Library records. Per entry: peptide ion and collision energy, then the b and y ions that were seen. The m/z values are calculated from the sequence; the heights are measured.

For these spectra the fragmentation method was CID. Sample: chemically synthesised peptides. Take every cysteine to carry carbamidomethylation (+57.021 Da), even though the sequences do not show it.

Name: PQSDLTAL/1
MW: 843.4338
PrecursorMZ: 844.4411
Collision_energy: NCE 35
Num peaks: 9
304.187 1 y3
313.151 21 b3
417.271 7 y4
428.178 74 b4
541.262 47 b5
619.330 6 y6
642.309 47 b6
713.346 100 b7
747.388 2 y7

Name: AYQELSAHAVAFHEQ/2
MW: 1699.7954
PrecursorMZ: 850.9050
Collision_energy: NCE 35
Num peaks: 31
276.119 2 y2
363.166 3 b3
413.178 25 y3
486.233 2 b9²⁺
492.209 8 b4
560.246 16 y4
571.285 1 b11²⁺
605.293 8 b5
631.283 45 y5
644.820 2 b12²⁺
669.826 5 y12²⁺
692.325 4 b6
713.349 48 b13²⁺
730.352 16 y6
733.855 13 y13²⁺
763.362 15 b7
777.870 100 b14²⁺
801.389 23 y7
815.386 6 y14²⁺
900.421 18 b8
938.448 29 y8
971.458 27 b9
1009.485 17 y9
1070.526 63 b10
1096.517 39 y10
1141.564 37 b11
1209.601 14 y11
1288.632 54 b12
1338.644 8 y12
1425.691 18 b13
1554.734 5 b14

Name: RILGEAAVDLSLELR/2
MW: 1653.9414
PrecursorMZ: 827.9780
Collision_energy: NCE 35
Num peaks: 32
288.203 21 y2
356.211 1 b7²⁺
383.277 2 b3
417.246 2 y3
423.240 1 y7²⁺
440.298 2 b4
530.330 1 y4
563.317 1 b11²⁺
569.341 12 b5
617.362 3 y5
636.843 1 y12²⁺
640.378 4 b6
693.385 2 y13²⁺
711.415 7 b7
730.446 96 y6
740.922 2 b14²⁺
749.927 3 y14²⁺
810.483 26 b8
845.473 6 y7
925.510 100 b9
944.541 3 y8
1015.578 5 y9
1038.594 5 b10
1086.615 17 y10
1125.626 4 b11
1215.658 2 y11
1238.710 6 b12
1272.679 4 y12
1367.753 40 b13
1385.763 6 y13
1480.837 8 b14
1498.848 6 y14

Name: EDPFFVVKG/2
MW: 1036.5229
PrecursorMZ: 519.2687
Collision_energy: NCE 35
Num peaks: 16
201.639 2 y4²⁺
204.134 26 y2
245.077 12 b2
303.203 89 y3
342.130 7 b3
397.234 84 y7²⁺
402.271 100 y4
454.747 6 y8²⁺
481.753 4 b8²⁺
489.198 3 b4
549.340 38 y5
636.266 5 b5
696.408 7 y6
735.335 6 b6
793.461 48 y7
834.403 13 b7

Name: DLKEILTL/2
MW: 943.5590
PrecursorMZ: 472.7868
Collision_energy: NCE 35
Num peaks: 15
229.118 18 b2
233.150 68 y2
243.632 1 b4²⁺
346.234 30 y3
357.213 6 b3
358.731 14 y6²⁺
407.239 88 b7²⁺
415.273 7 y7²⁺
459.318 7 y4
486.256 4 b4
588.360 9 y5
599.340 43 b5
712.424 100 b6
716.455 50 y6
813.472 96 b7

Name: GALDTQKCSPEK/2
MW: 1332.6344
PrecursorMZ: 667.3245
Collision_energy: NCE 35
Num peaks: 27
242.150 8 b3
276.155 3 y2
357.177 20 b4
373.208 56 y3
374.687 10 y6²⁺
438.716 3 y7²⁺
458.225 20 b5
460.240 47 y4
481.224 2 b9²⁺
489.240 37 y8²⁺
529.750 10 b10²⁺
546.753 71 y9²⁺
586.283 24 b6
594.272 22 b11²⁺
603.295 100 y10²⁺
620.271 95 y5
638.814 12 y11²⁺
714.378 8 b7
748.366 90 y6
874.409 29 b8
876.424 46 y7
961.441 69 b9
977.472 73 y8
1058.494 5 b10
1092.499 47 y9
1187.536 41 b11
1205.583 17 y10

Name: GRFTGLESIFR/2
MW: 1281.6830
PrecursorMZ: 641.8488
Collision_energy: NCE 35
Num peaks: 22
214.130 11 b2
260.137 1 b5²⁺
316.679 3 b6²⁺
322.187 11 y2
326.177 2 y5²⁺
361.198 3 b3
424.717 2 b8²⁺
435.271 7 y3
462.246 4 b4
519.267 4 b5
522.303 100 y4
613.338 5 y10²⁺
632.352 25 b6
651.346 28 y5
761.394 75 b7
764.430 17 y6
821.452 64 y7
848.426 26 b8
922.499 55 y8
961.510 41 b9
1069.568 66 y9
1108.579 36 b10